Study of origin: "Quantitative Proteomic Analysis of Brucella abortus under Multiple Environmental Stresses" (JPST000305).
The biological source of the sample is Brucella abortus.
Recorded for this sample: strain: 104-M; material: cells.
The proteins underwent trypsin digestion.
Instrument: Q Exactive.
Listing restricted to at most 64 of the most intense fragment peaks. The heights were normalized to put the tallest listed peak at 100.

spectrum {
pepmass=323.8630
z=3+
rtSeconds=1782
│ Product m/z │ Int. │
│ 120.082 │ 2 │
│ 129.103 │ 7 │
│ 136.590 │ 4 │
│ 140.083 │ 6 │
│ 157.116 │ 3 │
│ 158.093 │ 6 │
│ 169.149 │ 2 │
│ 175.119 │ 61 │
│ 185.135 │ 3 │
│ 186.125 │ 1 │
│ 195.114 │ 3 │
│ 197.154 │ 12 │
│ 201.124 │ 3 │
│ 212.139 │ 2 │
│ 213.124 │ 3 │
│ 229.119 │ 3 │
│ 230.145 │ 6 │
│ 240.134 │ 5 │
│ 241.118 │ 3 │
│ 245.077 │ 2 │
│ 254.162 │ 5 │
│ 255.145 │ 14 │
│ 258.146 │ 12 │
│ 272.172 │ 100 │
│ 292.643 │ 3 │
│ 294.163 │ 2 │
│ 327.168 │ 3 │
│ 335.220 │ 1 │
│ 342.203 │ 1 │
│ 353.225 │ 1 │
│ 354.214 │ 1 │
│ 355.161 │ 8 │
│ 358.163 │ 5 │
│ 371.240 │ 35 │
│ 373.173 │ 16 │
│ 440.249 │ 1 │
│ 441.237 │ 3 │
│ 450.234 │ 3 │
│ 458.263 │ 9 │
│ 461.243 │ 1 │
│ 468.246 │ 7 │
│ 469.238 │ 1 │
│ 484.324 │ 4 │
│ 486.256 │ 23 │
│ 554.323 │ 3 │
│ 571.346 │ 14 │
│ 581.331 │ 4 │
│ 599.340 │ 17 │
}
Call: KEDLLVPR, near certain, 99%
Mods: none
Formula: C43H76N12O13
Monoisotopic mass: 968.5655 Da
Mass error: +1.7 ppm
Intensity explained: 84%
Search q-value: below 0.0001
From protein: Transcription termination factor Rho (rho, Q57AJ4)
Taxon: Brucella abortus
Observed mass: 968.567 Da
Residues whose order the peaks leave open: K1-E2
Ion assignments:
* 272.172 = y2
* 175.119 = y1
* 371.240 = y3
* 486.256 = b4
* 599.340 = b5
* 373.173 = b3
* 571.346 = a5
* 255.145 = y2-NH3
* 258.146 = b2
* 458.263 = a4
* 355.161 = b3-H2O
* 468.246 = b4-H2O
* 158.093 = y1-NH3
* 358.163 = internal EDL
* 240.134 = b2-H2O
* 254.162 = y2-H2O
* 136.590 = y2²⁺
* 484.324 = y4
* 581.331 = b5-H2O
* 229.119 = internal DL
* 241.118 = b2-NH3
* 201.124 = internal DL-CO
* 245.077 = internal ED
* 342.203 = internal DLL
* 354.214 = y3-NH3
* 186.125 = y3²⁺